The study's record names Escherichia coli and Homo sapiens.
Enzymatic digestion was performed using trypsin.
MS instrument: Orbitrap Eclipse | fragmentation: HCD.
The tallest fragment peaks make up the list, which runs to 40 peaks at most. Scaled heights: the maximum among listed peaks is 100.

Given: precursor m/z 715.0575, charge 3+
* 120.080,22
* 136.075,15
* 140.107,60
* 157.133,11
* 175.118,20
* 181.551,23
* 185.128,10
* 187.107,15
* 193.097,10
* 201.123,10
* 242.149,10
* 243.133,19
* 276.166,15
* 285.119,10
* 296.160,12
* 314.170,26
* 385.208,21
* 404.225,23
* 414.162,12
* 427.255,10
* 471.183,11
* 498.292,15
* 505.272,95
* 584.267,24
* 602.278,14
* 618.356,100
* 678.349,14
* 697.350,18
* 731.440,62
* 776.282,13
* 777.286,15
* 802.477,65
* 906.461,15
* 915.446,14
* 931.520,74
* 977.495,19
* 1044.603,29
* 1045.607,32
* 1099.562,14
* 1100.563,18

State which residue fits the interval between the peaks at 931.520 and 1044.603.
The peaks are 113.083 apart, matching leucine or isoleucine (L/I) with residue mass 113.084.

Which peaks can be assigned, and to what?
175.118 y1 +R
276.166 y2 +T
404.225 y3 +Q
505.272 y4 +T
618.356 y5 +I
731.440 y6 +L
802.477 y7 +A
931.520 y8 +E
1044.603 y9 +L
602.278 b7
915.446 b10 +LAE
1099.562 b11 +K(prop)
285.119 b4-H2O
414.162 b5-H2O
471.183 b6-H2O
584.267 b7-H2O
697.350 b8-H2O
157.133 LA-CO internal
185.128 LA internal
243.133 LE internal
296.160 EK(prop)-H2O internal
314.170 EK(prop) internal
385.208 AEK(prop) internal
427.255 EK(prop)L internal
498.292 LAEK(prop) internal
1045.607 y9 M+1
1100.563 b11 M+1

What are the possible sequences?
SGGTEGLLAEK(prop)LEALITQTR
Assignment confidence: probable

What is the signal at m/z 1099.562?
The peak at m/z 1099.562 is b11: the first 11 residues (SGGTEGLLAEK), charge 1+.

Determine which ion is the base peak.
m/z: 618.356 | Ion: y5 | Description: the last 5 residues (ITQTR), charge 1+

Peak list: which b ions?
b7, b10 and b11.